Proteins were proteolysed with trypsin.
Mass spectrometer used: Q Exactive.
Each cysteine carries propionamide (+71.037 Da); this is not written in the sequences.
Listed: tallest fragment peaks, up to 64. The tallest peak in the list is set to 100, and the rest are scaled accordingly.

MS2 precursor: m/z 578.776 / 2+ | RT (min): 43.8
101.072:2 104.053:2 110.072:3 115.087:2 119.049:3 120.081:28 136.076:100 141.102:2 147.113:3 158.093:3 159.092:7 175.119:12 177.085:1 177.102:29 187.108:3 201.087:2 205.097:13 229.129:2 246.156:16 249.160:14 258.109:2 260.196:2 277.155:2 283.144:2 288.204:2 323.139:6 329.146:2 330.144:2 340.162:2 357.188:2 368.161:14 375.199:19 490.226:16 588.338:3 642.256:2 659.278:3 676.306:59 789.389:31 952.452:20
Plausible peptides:
- GFYLWDEAR [confident, 99%]
Mods: none
Molecular formula: C55H73N13O15
Theoretical neutral mass: 1155.5349 Da
Backbone bonds with an ion: 7 of 8
Precursor neutral mass: 1155.537 Da
Stretches of unproven order: G1-F2
Labelled peaks: 175.12 -> y1 | 246.16 -> y2 | 375.20 -> y3 | 490.23 -> y4 | 676.31 -> y5 | 789.39 -> y6 | 952.45 -> y7 | 205.10 -> b2 | 368.16 -> b3 | 158.09 -> y1-NH3 | 229.13 -> y2-NH3 | 357.19 -> y3-H2O | 659.28 -> y5-NH3 | 330.14 -> y5-NH3++ | 177.10 -> a2 | 340.16 -> a3 | 201.09 -> internal EA | 249.16 -> internal YL-CO | 277.16 -> internal YL | 120.08 -> imm. F | 136.08 -> imm. Y | 159.09 -> imm. W